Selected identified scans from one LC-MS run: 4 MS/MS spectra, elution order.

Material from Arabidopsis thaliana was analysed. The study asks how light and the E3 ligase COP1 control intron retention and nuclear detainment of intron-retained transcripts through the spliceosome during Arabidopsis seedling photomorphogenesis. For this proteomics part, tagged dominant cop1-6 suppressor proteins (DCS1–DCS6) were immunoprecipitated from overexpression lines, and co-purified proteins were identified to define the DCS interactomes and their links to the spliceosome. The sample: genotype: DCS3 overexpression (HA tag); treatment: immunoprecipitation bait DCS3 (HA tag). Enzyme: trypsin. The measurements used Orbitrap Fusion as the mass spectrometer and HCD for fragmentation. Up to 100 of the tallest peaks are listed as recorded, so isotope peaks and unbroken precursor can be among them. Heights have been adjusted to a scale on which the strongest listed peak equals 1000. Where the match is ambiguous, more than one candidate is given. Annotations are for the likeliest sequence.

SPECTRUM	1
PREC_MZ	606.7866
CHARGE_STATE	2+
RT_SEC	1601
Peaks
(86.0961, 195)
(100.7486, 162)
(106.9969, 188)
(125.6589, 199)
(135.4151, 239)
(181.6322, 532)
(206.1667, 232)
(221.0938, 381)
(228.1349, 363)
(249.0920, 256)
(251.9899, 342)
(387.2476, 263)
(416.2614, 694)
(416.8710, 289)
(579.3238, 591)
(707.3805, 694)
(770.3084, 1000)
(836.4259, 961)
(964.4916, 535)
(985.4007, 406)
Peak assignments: 416.26 y4, 579.32 y5, 707.38 y6, 836.43 y7, 964.49 y8, 249.09 b2, 221.09 a2, 86.10 imm(L/I)
Interpretation: M(+15.99)TQEQYGALR [high, 99%]
Backbone bonds with an ion: 5 of 9 | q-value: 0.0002 | Protein: GATA-type transcription activator N-terminal domain-containing protein (At3g56290, A0A384KZA2) | Precursor neutral mass: 1211.559 Da

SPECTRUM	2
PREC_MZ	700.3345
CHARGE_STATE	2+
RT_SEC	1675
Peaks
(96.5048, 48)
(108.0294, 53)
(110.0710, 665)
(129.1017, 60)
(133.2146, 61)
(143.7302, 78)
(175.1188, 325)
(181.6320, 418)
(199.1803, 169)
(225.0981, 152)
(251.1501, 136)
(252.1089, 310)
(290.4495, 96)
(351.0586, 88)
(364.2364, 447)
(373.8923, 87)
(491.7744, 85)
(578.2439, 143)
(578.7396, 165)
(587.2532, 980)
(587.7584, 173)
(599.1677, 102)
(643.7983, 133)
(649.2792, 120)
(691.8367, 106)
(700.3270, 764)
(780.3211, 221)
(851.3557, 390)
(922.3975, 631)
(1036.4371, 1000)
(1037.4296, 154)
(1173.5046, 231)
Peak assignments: 175.12 y1, 780.32 y6, 851.36 y7, 922.40 y8, 1036.44 y9, 1173.50 y10, 587.25 y10^2, 643.80 y11^2, 364.24 b3, 578.24 y10-H2O^2, 578.74 y10-NH3^2, 199.18 a2, 251.15 internal LH, 252.11 internal HN, 110.07 imm(H), 587.76 y10^2+i
Interpretation: ILHNAAEETMDR [high, 99%]
Backbone bonds with an ion: 7 of 11 | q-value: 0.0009 | Precursor neutral mass: 1398.654 Da

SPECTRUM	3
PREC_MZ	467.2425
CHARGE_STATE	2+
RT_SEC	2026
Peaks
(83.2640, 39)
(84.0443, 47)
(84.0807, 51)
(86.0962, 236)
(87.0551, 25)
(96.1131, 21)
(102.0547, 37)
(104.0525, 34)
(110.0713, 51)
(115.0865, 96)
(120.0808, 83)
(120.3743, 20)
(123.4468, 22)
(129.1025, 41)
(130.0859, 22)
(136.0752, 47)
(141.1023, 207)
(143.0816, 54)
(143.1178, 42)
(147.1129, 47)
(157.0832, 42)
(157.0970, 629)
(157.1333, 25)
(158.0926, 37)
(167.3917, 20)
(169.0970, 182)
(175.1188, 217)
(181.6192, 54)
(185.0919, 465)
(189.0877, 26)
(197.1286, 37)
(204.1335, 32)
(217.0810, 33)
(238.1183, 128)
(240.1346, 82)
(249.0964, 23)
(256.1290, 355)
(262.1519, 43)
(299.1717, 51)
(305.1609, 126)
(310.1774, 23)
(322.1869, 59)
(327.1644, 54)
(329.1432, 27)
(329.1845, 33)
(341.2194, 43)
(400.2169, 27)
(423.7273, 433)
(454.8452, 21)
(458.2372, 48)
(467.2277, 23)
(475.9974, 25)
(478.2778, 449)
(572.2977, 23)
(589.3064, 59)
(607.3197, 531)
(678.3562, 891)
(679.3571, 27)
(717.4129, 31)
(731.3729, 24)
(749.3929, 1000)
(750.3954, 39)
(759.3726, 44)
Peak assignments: 175.12 y1, 322.19 y2, 478.28 y4, 607.32 y5, 678.36 y6, 749.39 y7, 423.73 y8^2, 185.09 b2, 256.13 b3, 327.16 b4, 759.37 b8, 158.09 y1-NH3, 305.16 y2-NH3, 589.31 y5-H2O, 238.12 b3-H2O, 157.10 a2, 299.17 a4, 731.37 a8, 458.24 p-H2O^2, 115.09 internal AA-CO, 141.10 internal PA-CO, 143.08 internal AA, 169.10 internal PA, 240.13 internal PAA, 329.14 internal AAEG, 84.04 imm(E-H2O), 102.05 imm(E), 120.08 imm(F), 679.36 y6+i, 750.40 y7+i
Interpretation: SPAAEGVFR [high, 99%]
Backbone bonds with an ion: 7 of 8 | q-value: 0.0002 | Precursor neutral mass: 932.470 Da

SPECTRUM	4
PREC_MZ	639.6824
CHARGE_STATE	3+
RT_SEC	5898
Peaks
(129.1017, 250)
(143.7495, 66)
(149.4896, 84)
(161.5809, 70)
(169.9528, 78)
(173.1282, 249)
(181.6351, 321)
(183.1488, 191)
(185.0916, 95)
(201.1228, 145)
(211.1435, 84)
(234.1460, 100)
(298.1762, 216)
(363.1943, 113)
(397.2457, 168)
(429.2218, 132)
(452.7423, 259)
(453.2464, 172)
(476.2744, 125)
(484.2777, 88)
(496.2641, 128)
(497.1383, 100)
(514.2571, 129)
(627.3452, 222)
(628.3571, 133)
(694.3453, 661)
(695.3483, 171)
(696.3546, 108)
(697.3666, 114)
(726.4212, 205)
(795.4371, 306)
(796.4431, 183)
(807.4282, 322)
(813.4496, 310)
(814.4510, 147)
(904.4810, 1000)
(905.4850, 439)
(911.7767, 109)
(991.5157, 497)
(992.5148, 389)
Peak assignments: 234.15 y2, 363.19 y3, 476.27 y4, 694.35 y6, 807.43 y7, 904.48 y8, 452.74 y8^2, 991.52 y9, 496.26 y9^2, 514.26 b5, 627.35 b6, 726.42 b7, 813.45 b8, 129.10 y1-H2O, 795.44 b8-H2O, 173.13 internal SI-CO, 183.15 internal PL-CO, 185.09 internal PS, 201.12 internal SI, 211.14 internal PL, 298.18 internal PSI, 397.25 internal PSIV, 484.28 internal PSIVS, 453.25 y8^2+i, 695.35 y6+i, 696.35 y6+2i, 796.44 b8-H2O+i, 814.45 b8+i, 905.49 y8+i, 992.51 y9+i
Interpretation: SNKPSIVSISPLSMLESK [high, 99%]
Backbone bonds with an ion: 11 of 17 | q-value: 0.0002 | Precursor neutral mass: 1916.025 Da